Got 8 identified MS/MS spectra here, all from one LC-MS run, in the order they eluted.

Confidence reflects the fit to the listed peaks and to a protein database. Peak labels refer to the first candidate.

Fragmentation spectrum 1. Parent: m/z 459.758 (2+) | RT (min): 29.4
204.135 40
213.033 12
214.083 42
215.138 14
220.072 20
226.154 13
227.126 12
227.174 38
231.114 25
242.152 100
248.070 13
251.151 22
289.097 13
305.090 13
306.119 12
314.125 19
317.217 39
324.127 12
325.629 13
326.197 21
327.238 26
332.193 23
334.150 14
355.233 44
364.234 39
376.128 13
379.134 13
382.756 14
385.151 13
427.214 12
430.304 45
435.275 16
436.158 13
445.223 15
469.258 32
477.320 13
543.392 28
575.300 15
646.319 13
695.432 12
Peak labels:
- 204.135: y2 +GK
- 317.217: y3 +L
- 430.304: y4 +L
- 543.392: y5 +I
- 248.070: b2 +SC[Carbamidomethyl]
- 305.090: b3 +G
- 376.128: b4 +A
- 220.072: a2
- 242.152: internal GAI
- 289.097: internal C[Carbamidomethyl]GA
- 355.233: internal GAIL
Best candidate: SC[Carbamidomethyl]GAILLGK
Probability: 99%
Lower-ranked matches: none in contention
Modified residues: carbamidomethylation on C2 | Matched intensity: 41% | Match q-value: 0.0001

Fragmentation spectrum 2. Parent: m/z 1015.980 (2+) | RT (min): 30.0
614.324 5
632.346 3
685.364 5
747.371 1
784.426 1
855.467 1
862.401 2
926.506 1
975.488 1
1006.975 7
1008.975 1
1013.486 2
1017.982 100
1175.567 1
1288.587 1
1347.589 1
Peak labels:
- 614.324: y6
- 685.364: y7 +A
- 784.426: y8 +V
- 855.467: y9 +A
- 926.506: y10 +A
- 1006.975: precursor-H2O 2+
Best candidate: QWSGDSGTTNAAAVAPSSPAR
Probability: 90%
Lower-ranked matches: none in contention
Modified residues: none | Matched intensity: 15% | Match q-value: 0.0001

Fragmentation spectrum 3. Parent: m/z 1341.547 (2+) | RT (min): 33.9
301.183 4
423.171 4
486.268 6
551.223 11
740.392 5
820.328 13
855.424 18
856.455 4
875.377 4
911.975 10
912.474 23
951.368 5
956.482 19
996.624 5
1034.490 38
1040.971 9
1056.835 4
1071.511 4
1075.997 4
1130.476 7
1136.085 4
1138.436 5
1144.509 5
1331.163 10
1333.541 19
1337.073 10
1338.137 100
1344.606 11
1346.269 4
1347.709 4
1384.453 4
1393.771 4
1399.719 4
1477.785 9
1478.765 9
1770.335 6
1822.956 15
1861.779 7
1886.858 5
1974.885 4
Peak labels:
- 301.183: y3 +GPK
- 486.268: y6 +GGA
- 855.424: y11
- 956.482: y12 +T
- 1071.511: y13 +D
- 1130.476: y27 2+
- 423.171: b3 +MYQ
- 551.223: b5 +GA
- 820.328: b8 +GPD
- 951.368: b9 +M
Best candidate: MYQGAGPDMGGAGGMDDDTPAGGSGGAGPK
Probability: 90%
Lower-ranked matches: none in contention
Modified residues: none | Matched intensity: 21% | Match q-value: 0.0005

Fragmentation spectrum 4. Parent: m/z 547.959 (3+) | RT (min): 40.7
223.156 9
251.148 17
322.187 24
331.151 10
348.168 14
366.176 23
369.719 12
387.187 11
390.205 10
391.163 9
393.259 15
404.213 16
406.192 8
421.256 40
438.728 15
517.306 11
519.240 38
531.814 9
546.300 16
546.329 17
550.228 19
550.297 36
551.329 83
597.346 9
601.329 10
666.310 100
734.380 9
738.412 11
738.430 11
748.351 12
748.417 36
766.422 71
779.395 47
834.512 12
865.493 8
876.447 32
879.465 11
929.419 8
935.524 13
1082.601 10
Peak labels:
- 404.213: y3 +QEK
- 519.240: y4 +D
- 666.310: y5 +F
- 779.395: y6 +L
- 390.205: y6 2+
- 876.447: y7 +P
- 438.728: y7 2+
- 421.256: b4
- 766.422: b7 +PTF
- 387.187: y3-NH3
- 748.417: b7-H2O
- 393.259: a4
- 738.430: a7
- 223.156: internal LH-CO
- 251.148: internal LH
- 391.163: internal FDQ
Best candidate: AVLHPTFPLFDQEK
Probability: 90%
Lower-ranked matches: none in contention
Modified residues: none | Matched intensity: 55% | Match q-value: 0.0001

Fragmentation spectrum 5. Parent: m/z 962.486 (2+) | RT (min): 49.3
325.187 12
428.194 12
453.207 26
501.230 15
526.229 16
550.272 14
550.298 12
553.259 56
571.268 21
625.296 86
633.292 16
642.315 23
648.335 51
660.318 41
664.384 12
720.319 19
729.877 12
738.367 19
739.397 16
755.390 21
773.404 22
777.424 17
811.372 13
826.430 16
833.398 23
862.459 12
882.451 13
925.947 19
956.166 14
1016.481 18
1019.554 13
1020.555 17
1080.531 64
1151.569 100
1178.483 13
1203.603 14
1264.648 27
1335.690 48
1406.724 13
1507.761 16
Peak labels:
- 453.207: y3 +YDR
- 625.296: y5 +AT
- 738.367: y6 +I
- 1080.531: y9 +NDL
- 1151.569: y10 +A
- 1264.648: y11 +L
- 1335.690: y12 +A
- 1406.724: y13 +A
- 1507.761: y14 +T
- 660.318: b7
- 773.404: b8 +L
- 571.268: b6-H2O
- 642.315: b7-H2O
- 755.390: b8-H2O
- 826.430: b9-H2O
Best candidate: SSLETAALANDLIATYDR
Probability: 99%
Lower-ranked matches: none in contention
Modified residues: none | Matched intensity: 55% | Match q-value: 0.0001

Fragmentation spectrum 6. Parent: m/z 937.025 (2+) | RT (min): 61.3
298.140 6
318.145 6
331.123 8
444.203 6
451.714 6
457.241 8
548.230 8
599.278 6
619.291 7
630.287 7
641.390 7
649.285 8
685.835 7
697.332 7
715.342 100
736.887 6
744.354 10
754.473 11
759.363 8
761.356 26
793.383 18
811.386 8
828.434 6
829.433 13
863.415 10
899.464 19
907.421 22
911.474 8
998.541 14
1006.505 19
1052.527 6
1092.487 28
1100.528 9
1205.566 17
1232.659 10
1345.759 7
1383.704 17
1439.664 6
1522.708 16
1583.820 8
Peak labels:
- 793.383: y7
- 907.421: y8 +N
- 1006.505: y9 +V
- 1232.659: y11 +IL
- 1345.759: y12 +L
- 641.390: b6
- 754.473: b7 +I
- 298.140: b3-H2O
Best candidate: SLDLVLILVNPATSFDR
Probability: 90%
Lower-ranked matches: none in contention
Modified residues: none | Matched intensity: 19% | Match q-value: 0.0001 | Protein: Phytyl ester synthase 1, chloroplastic (PES1, Q9ZVN2)

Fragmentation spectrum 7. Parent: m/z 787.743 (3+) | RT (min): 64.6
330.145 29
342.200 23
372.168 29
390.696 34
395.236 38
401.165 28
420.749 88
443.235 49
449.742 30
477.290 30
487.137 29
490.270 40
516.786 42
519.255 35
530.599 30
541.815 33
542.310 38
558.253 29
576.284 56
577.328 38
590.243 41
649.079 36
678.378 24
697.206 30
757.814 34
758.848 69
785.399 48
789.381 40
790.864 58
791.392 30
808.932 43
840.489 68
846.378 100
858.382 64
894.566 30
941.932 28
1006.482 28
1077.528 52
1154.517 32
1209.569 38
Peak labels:
- 1006.482: y8
- 1077.528: y9 +A
- 840.489: b8
- 420.749: b8 2+
- 477.290: b9 2+ +I
- 541.815: b10 2+ +E
- 577.328: b11 2+ +A
- 678.378: b13 2+ +MA
- 342.200: internal VIE
Best candidate: RSDVVALVIEAMAC[Carbamidomethyl]ITEQDLK
Probability: 90%
Lower-ranked matches: none in contention
Modified residues: carbamidomethylation on C14 | Matched intensity: 23% | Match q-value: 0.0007

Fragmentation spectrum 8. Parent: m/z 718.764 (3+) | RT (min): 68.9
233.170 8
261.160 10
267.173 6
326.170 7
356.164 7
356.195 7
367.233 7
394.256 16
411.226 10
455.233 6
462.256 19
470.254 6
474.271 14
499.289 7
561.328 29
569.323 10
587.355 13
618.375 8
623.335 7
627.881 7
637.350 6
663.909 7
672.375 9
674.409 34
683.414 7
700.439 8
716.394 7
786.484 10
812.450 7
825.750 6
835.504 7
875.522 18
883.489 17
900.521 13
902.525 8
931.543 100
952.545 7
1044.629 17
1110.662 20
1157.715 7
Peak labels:
- 462.256: y4
- 561.328: y5 +V
- 674.409: y6 +I
- 931.543: y9 +GSL
- 1044.629: y10 +I
- 1157.715: y11 +L
- 627.881: y12 2+ +P
- 261.160: b2 +LF
- 474.271: b4 +VN
- 587.355: b5 +L
- 700.439: b6 +L
- 900.521: b8 +EA
- 1110.662: b10 +PL
- 683.414: b6-NH3
- 812.450: b7-NH3
- 883.489: b8-NH3
- 411.226: internal LEAP
Best candidate: LFVNLLEAPLIGSLIVDSLK
Probability: 99%
Lower-ranked matches: none in contention
Modified residues: none | Matched intensity: 64% | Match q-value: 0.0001

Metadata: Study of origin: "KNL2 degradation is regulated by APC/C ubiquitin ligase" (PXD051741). The sample analysed here came from Arabidopsis thaliana. Sample conditions: extract: IgG bead affinity purification, in-gel tryptic digest. Digestion enzyme: trypsin. The spectra were recorded on maXis.